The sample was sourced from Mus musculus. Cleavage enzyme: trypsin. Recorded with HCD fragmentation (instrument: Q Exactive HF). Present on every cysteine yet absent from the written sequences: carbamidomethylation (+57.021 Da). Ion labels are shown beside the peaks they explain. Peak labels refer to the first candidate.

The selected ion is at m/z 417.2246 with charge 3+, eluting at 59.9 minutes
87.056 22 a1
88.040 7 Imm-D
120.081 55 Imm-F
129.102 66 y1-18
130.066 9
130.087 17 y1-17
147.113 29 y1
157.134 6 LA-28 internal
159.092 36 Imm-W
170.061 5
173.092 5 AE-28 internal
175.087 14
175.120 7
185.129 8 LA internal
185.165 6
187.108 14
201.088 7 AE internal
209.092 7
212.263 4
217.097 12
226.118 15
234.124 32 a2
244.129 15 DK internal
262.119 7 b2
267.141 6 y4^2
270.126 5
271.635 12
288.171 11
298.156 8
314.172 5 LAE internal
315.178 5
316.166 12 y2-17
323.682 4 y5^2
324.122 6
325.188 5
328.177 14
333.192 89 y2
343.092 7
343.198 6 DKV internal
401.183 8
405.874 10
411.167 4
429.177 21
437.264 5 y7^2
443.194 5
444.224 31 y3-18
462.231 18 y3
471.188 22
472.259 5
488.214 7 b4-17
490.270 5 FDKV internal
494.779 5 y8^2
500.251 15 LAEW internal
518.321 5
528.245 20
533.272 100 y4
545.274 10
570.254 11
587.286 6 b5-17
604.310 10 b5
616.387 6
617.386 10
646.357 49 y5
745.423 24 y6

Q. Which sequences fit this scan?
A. NFDKVLAEWK - confident, 99%

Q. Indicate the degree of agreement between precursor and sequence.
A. +1.4 ppm, based on a calculated m/z of 417.2240.

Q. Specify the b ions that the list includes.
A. b2 and b5.